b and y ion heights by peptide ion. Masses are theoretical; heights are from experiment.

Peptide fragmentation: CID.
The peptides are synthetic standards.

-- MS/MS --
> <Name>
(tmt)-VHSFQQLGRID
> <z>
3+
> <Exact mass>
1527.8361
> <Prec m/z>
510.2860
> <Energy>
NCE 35
230.629 7 "y4^2"
233.652 10 "b2^2"
247.129 4 "y2"
277.168 30 "b3^2"
287.171 2 "y5^2"
329.239 9 "b1"
350.703 22 "b4^2"
351.201 9 "y6^2"
403.230 5 "y3"
414.732 66 "b5^2"
415.230 48 "y7^2"
460.251 100 "y4"
466.298 82 "b2"
478.761 95 "b6^2"
488.764 11 "y8^2"
532.280 2 "y9^2"
535.303 38 "b7^2"
553.330 29 "b3"
563.814 6 "b8^2"
573.336 81 "y5"
600.810 12 "y10^2"
641.865 20 "b9^2"
698.407 12 "b10^2"
700.398 54 "b4"
701.394 85 "y6"
828.457 12 "b5"
829.453 33 "y7"
976.521 3 "y8"

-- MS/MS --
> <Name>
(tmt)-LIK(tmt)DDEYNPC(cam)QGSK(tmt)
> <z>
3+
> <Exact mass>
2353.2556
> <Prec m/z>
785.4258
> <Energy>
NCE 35
343.254 4 "b1"
376.276 9 "y1"
404.713 2 "y5^2"
407.302 4 "b3^2"
453.239 32 "y6^2"
456.338 3 "b2"
463.308 8 "y2"
464.815 37 "b4^2"
510.261 4 "y7^2"
520.329 32 "y3"
522.329 87 "b5^2"
586.850 21 "b6^2"
648.388 21 "y4"
668.382 19 "b7^2"
725.403 100 "b8^2"
771.341 3 "y11^2"
773.930 16 "b9^2"
808.418 12 "y5"
853.945 15 "b10^2"
905.471 58 "y6"
917.974 21 "b11^2"
928.623 3 "b4"
946.485 4 "b12^2"
949.970 5 "y12^2"
990.001 5 "b13^2"
1006.512 12 "y13^2"
1019.514 12 "y7"
1043.650 3 "b5"
1172.693 2 "b6"
1182.578 6 "y8"
1311.620 19 "y9"
1335.756 7 "b7"
1426.647 9 "y10"
1449.799 22 "b8"
1541.674 1 "y11"

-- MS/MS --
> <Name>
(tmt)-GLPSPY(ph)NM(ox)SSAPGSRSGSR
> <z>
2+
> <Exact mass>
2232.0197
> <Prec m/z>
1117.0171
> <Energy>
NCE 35
319.172 4 "y3"
400.276 71 "b2"
406.204 10 "y4"
437.728 2 "y9^2"
497.328 8 "b3"
562.306 2 "y5"
584.361 57 "b4"
649.338 5 "y6"
655.299 5 "y13^2"
681.413 3 "b5"
776.814 3 "y14^2"
803.412 87 "y8"
825.341 6 "y15^2"
868.857 22 "y16^2"
874.449 43 "y9"
914.419 8 "b15^2"
917.383 34 "y17^2"
924.443 21 "b6"
957.935 23 "b16^2"
961.481 32 "y10"
973.925 14 "y18^2"
986.445 8 "b17^2"
1029.961 26 "b18^2"
1038.486 100 "b7"
1048.513 61 "y11"
1185.521 8 "b8"
1195.548 9 "y12"
1272.553 3 "b9"
1309.591 6 "y13"
1359.585 2 "b10"
1430.622 28 "b11"
1527.675 1 "b12"
1552.621 7 "y14"
1584.697 2 "b13"
1649.674 40 "y15"
1671.729 7 "b14"
1736.706 9 "y16"
1833.759 46 "y17"
1946.843 2 "y18"
1971.883 4 "b17"

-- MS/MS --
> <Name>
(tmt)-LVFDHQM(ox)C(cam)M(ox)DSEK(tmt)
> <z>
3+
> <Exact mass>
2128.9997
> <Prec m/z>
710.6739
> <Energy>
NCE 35
376.276 50 "y1"
421.242 12 "b5^2"
485.271 100 "b6^2"
505.318 25 "y2"
558.789 62 "b7^2"
581.243 12 "y7^2"
592.350 100 "y3"
638.804 25 "b8^2"
645.272 25 "y8^2"
704.418 50 "b4"
769.836 25 "b10^2"
813.352 12 "b11^2"
841.477 75 "b5"
854.413 25 "y5"
877.873 12 "b12^2"
969.536 12 "b6"
1014.443 25 "y6"
1161.479 12 "y7"

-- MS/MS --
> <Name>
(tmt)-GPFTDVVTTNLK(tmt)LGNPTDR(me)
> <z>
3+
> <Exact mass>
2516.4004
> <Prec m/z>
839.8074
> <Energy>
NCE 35
287.192 4 "b1"
384.244 1 "b2"
502.262 9 "y4"
531.313 3 "b3"
572.338 7 "y8^2"
616.305 3 "y5"
628.880 3 "y9^2"
632.361 3 "b4"
673.326 15 "y6"
685.901 11 "y10^2"
736.425 4 "y11^2"
747.387 42 "b5"
786.410 19 "y7"
846.456 11 "b6"
866.506 36 "b12^2"
886.017 42 "y14^2"
923.048 33 "b13^2"
943.531 6 "y15^2"
945.524 16 "b7"
951.559 17 "b14^2"
994.055 4 "y16^2"
1008.580 50 "b15^2"
1046.572 3 "b8"
1057.107 3 "b16^2"
1067.589 2 "y17^2"
1107.630 9 "b17^2"
1116.115 15 "y18^2"
1143.668 11 "y8"
1147.620 4 "b9"
1165.144 100 "b18^2"
1256.752 2 "y9"
1261.663 2 "b10"
1370.795 2 "y10"
1374.747 3 "b11"
1471.843 1 "y11"
1572.891 1 "y12"
1671.959 1 "y13"

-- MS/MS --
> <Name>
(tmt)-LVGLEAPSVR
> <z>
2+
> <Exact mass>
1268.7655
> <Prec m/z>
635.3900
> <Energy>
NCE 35
274.187 1 "y2"
343.254 39 "b1"
414.732 4 "y8^2"
442.323 29 "b2"
458.272 10 "y4"
499.344 11 "b3"
529.309 100 "y5"
612.428 15 "b4"
658.352 9 "y6"
741.471 85 "b5"
771.436 5 "y7"
812.508 37 "b6"
828.457 39 "y8"
909.561 1 "b7"
927.526 37 "y9"
996.593 4 "b8"
1095.661 7 "b9"

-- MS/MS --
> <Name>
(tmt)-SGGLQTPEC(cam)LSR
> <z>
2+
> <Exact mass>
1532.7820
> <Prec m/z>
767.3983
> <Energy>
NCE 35
262.151 4 "y2"
317.202 16 "b1"
374.224 10 "b2"
375.235 4 "y3"
431.245 27 "b3"
535.266 74 "y4"
544.329 38 "b4"
580.790 4 "y10^2"
664.308 4 "y5"
672.388 100 "b5"
761.361 52 "y6"
773.435 35 "b6"
862.409 49 "y7"
990.467 31 "y8"
999.531 58 "b8"
1103.551 9 "y9"
1159.562 23 "b9"
1160.573 23 "y10"
1217.594 32 "y11"
1272.646 14 "b10"
1359.678 19 "b11"

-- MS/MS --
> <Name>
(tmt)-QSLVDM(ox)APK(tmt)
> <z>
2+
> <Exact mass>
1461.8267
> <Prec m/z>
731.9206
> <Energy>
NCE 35
358.229 14 "b1"
376.276 6 "y1"
445.261 8 "b2"
473.328 53 "y2"
544.366 11 "y3"
558.345 18 "b3"
657.413 32 "b4"
691.401 80 "y4"
772.440 100 "b5"
806.428 18 "y5"
905.496 12 "y6"
919.476 9 "b6"
990.513 26 "b7"
1018.580 5 "y7"
1087.566 2 "b8"
1105.612 16 "y8"

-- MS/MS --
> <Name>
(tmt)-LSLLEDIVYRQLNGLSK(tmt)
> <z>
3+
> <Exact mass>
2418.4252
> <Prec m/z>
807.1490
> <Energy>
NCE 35
343.254 6 "b1"
376.276 5 "y1"
430.286 6 "b2"
463.308 8 "y2"
543.370 8 "b3"
572.854 3 "y8^2"
576.392 2 "y3"
633.413 9 "y4"
654.385 4 "y9^2"
656.454 7 "b4"
703.919 4 "y10^2"
716.424 11 "b10^2"
747.456 10 "y5"
760.462 100 "y11^2"
780.453 4 "b11^2"
785.497 22 "b5"
817.975 9 "y12^2"
836.995 4 "b12^2"
860.540 5 "y6"
882.496 7 "y13^2"
894.017 6 "b13^2"
900.524 44 "b6"
922.528 1 "b14^2"
939.038 7 "y14^2"
979.070 2 "b15^2"
988.599 6 "y7"
995.580 5 "y15^2"
1013.608 8 "b7"
1022.586 3 "b16^2"
1039.096 18 "y16^2"
1112.676 8 "b8"
1275.740 2 "b9"

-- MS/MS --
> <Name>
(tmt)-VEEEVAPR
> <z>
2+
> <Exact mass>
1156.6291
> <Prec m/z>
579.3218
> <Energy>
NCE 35
175.119 6 "y1"
272.172 14 "y2"
329.239 21 "b1"
343.209 7 "y3"
442.277 100 "y4"
458.281 35 "b2"
571.320 20 "y5"
587.324 38 "b3"
700.362 28 "y6"
716.366 100 "b4"
815.435 44 "b5"
829.405 33 "y7"
886.472 73 "b6"
983.525 11 "b7"

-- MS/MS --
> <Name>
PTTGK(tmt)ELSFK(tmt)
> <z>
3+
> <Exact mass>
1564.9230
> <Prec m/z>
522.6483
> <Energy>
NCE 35
199.108 6 "b2"
300.155 2 "b3"
305.692 1 "y3^2"
357.177 3 "b4"
357.721 26 "b5^2"
376.276 20 "y1"
422.242 20 "b6^2"
426.755 2 "y5^2"
478.784 59 "b7^2"
595.835 5 "b9^2"
605.384 6 "y6^2"
610.376 100 "y3"
633.895 19 "y7^2"
684.419 76 "y8^2"
714.435 2 "b5"
723.460 22 "y4"
734.942 13 "y9^2"
852.503 8 "y5"

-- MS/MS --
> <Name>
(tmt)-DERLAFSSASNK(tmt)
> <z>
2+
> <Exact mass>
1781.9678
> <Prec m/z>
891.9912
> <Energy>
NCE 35
345.197 3 "b1"
376.276 1 "y1"
577.351 1 "y3"
630.341 1 "b3"
655.375 10 "y10^2"
704.357 2 "b11^2"
719.896 100 "y11^2"
735.420 2 "y5"
814.462 3 "b5"
822.452 2 "y6"
961.530 1 "b6"
1040.557 3 "y8"
1153.641 2 "y9"
1407.707 2 "b11"
1438.785 4 "y11"

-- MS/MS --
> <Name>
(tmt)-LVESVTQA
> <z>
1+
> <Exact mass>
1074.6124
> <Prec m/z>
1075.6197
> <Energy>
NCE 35
343.254 13 "b1"
442.323 25 "b2"
571.365 58 "b3"
658.397 73 "b4"
733.373 2 "y7"
757.466 100 "b5"
858.513 73 "b6"
986.572 94 "b7"

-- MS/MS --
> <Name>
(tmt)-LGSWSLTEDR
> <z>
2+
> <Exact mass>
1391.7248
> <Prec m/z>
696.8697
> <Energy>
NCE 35
290.146 48 "y2"
343.254 23 "b1"
400.276 12 "b2"
419.188 3 "y3"
487.308 22 "b3"
520.236 8 "y4"
633.320 10 "y5"
673.387 24 "b4"
720.352 17 "y6"
760.419 40 "b5"
873.503 37 "b6"
906.432 16 "y7"
974.551 26 "b7"
993.464 13 "y8"
1050.485 68 "y9"
1103.593 65 "b8"
1218.620 100 "b9"